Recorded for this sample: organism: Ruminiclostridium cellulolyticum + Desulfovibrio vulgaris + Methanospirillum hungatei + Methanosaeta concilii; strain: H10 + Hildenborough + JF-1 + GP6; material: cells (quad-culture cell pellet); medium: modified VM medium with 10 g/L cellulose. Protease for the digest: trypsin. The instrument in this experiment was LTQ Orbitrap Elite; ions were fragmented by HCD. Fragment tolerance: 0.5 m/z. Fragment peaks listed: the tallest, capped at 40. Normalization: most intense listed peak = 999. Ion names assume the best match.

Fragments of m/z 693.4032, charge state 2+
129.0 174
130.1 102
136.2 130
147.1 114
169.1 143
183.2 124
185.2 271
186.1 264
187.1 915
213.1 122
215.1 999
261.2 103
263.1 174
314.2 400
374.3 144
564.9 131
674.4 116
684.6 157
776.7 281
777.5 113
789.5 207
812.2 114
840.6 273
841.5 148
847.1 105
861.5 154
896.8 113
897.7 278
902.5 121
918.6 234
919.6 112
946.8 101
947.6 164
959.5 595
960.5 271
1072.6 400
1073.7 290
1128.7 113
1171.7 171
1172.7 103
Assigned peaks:
215.1 b2
187.1 a2
959.5 y9
314.2 b3
1072.6 y10
1073.7 y10 M+1
960.5 y9 M+1
789.5 y7
129.0 y1-18
1171.7 y11
684.6 parent-18^2+
374.3 y3
902.5 y8
674.4 y6
147.1 y1
261.2 y2
1172.7 y11 M+1
Candidate: TLVIGLDNSVLNK (99%)
Modifications: none
Formula: C61H108N16O20
Calculated mass: 1384.7926 Da
Precursor mass error: -0.5 ppm
Bond coverage: 9 of 12
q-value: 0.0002
Order taken from the database: T1-L2, N8-V10